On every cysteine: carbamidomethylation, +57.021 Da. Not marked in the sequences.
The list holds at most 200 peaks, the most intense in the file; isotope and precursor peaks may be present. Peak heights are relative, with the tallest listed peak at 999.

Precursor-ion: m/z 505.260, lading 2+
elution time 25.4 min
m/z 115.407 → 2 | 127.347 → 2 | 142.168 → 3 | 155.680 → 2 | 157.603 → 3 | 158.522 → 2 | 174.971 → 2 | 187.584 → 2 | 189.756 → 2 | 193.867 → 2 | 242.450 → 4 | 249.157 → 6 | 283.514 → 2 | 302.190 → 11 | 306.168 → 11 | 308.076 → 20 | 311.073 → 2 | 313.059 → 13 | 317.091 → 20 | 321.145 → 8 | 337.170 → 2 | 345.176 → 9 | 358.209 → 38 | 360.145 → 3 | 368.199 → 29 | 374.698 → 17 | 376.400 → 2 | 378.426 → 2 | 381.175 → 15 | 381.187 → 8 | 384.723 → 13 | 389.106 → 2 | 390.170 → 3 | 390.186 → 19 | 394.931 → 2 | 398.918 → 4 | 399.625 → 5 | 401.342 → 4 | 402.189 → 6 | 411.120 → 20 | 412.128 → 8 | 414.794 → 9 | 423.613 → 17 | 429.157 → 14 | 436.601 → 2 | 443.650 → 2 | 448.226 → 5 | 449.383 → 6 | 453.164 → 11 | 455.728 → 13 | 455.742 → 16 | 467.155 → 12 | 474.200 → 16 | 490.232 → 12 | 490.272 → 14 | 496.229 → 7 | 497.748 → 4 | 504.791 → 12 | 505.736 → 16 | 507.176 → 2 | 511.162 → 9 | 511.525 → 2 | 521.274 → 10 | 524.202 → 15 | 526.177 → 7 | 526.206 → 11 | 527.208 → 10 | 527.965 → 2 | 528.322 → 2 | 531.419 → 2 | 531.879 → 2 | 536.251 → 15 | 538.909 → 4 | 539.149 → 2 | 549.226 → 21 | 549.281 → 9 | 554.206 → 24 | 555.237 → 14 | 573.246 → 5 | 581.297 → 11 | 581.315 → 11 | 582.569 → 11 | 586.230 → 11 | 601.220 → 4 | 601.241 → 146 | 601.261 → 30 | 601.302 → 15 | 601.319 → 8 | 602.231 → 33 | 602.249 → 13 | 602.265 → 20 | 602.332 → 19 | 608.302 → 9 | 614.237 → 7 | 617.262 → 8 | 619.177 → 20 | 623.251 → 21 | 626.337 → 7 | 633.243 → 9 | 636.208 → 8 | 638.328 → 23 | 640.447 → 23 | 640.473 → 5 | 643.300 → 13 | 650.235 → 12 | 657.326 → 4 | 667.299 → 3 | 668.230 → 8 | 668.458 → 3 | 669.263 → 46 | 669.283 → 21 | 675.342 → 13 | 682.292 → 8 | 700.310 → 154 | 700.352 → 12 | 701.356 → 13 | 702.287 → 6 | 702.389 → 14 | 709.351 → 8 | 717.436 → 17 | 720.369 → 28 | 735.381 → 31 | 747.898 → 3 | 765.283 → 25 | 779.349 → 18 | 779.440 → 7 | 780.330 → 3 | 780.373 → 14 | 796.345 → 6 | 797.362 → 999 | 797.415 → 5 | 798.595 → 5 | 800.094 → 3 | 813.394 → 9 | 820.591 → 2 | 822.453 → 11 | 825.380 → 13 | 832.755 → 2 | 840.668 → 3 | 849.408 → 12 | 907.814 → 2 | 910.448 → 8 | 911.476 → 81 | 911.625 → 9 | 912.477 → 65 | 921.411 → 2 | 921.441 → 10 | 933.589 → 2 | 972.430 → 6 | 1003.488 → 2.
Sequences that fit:
- VLPVY[+79.9663]GGPK (almost certain)
Mods: phosphorylation on Y5
Chemical formula: C45H73N10O14P
Monoisotopic mass: 1008.5045 Da
Explained intensity: 48%
From protein: SR-related and CTD-associated factor 8 (SCAF8, Q9UPN6)
Position in protein: 1106-1114
Taxon: Homo sapiens
Neutral mass: 1008.505 Da
Residues whose order the peaks leave open: G6-K9
Marked peaks: {"358.21": "y4", "455.73": "y8++", "554.21": "int PVY[+79.9663]GG", "601.24": "y5", "700.31": "y6", "780.33": "y7-NH3", "797.36": "y7", "910.45": "y8"}

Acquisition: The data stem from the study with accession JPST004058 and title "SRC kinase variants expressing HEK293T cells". The sample was taken from Homo sapiens. Proteolysis was carried out with trypsin.